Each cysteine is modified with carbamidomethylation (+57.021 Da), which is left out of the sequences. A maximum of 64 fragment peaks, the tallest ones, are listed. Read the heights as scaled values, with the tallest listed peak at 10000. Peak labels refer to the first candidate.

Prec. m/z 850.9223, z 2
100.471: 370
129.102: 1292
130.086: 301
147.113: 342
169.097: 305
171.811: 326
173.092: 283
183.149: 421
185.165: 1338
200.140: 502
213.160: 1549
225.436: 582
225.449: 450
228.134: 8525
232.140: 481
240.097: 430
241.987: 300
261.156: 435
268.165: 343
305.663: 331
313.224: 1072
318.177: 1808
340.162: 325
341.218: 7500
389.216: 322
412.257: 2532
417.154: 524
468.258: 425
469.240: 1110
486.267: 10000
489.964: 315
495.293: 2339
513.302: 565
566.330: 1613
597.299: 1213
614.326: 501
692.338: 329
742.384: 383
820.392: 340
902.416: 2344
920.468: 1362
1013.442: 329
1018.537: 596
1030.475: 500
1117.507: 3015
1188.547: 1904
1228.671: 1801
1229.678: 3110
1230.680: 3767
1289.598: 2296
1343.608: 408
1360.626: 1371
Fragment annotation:
129.10,y1-H2O
130.09,y1-NH3
147.11,y1
169.10,PA internal
173.09,AT internal
200.14,a2
228.13,b2
261.16,y2
313.22,a3
318.18,y3
340.16,PAGN internal
341.22,b3
389.22,y4
412.26,b4
417.15,QCQ internal
469.24,y5-NH3
486.27,y5
495.29,b5-H2O
513.30,b5
566.33,b6-H2O
597.30,y6-NH3
614.33,y6
742.38,y7
902.42,y8
1013.44,y9-NH3
1030.48,y9
1117.51,y10
1188.55,y11
1289.60,y12
1343.61,y13-NH3
1360.63,y13
Putative peptide: [Carbamyl]-ALLATASQCQQPAGNK
Match probability: 0.90
Mods: carbamylation on the N-terminus; Formula: C69H117N23O25S; Theoretical neutral mass: 1699.8312 Da; Error: -0.7 ppm; Explained intensity: 75%; Bonds covered: 14 of 15; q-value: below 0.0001; Neutral mass: 1699.830 Da

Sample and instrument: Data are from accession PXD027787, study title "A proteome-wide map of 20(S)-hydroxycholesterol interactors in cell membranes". Species of origin: Mus musculus. Sample conditions: strain: NIH3T3; material: cell lysate; extract: biotinylated 20(S)-hydroxycholesterol probe pulldown. The proteins underwent trypsin digestion. Precursor fragmentation: HCD.